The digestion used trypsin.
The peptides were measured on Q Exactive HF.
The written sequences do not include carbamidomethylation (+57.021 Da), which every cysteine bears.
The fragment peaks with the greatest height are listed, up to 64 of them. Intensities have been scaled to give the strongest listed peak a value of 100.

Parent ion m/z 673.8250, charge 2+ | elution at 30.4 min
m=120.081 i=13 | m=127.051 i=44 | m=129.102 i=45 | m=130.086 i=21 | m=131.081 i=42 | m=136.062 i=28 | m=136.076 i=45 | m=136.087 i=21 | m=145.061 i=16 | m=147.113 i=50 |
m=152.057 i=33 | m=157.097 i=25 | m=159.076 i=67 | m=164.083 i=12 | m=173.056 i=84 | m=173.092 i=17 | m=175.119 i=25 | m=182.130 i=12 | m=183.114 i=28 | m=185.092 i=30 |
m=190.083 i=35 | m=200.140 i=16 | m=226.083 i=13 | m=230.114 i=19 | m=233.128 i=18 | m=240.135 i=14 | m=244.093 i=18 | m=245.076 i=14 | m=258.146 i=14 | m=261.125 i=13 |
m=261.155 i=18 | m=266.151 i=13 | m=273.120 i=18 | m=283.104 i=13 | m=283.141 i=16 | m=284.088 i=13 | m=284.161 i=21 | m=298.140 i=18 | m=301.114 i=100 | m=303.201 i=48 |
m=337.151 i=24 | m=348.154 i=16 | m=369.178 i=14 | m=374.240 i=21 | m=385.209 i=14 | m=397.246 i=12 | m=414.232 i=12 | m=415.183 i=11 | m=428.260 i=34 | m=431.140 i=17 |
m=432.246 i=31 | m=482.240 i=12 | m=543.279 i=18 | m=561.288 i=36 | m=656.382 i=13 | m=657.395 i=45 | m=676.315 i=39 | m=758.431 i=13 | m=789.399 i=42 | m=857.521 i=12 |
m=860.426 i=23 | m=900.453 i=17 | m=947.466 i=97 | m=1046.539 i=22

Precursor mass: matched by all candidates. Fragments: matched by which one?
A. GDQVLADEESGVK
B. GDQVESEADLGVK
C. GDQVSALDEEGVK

Choose C, GDQVSALDEEGVK.

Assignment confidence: 99%
What each peak is:
| m/z | ion |
|---|---|
| 129.102 | y1-H2O |
| 130.086 | y1-NH3 |
| 131.081 | int. SA-CO |
| 145.061 | a2 |
| 147.113 | y1 |
| 157.097 | int. GV |
| 159.076 | int. SA |
| 173.056 | b2 |
| 240.135 | int. VSA-H2O |
| 244.093 | int. DQ |
| 245.076 | int. DE |
| 258.146 | int. VSA |
| 273.120 | a3 |
| 283.104 | b3-H2O |
| 284.088 | b3-NH3 |
| 301.114 | b3 |
| 303.201 | y3 |
| 414.232 | y4-H2O |
| 415.183 | int. EEGV |
| 431.140 | int. DEEG |
| 432.246 | y4 |
| 543.279 | y5-H2O |
| 561.288 | y5 |
| 676.315 | y6 |
| 789.399 | y7 |
| 947.466 | y9 |
| 1046.539 | y10 |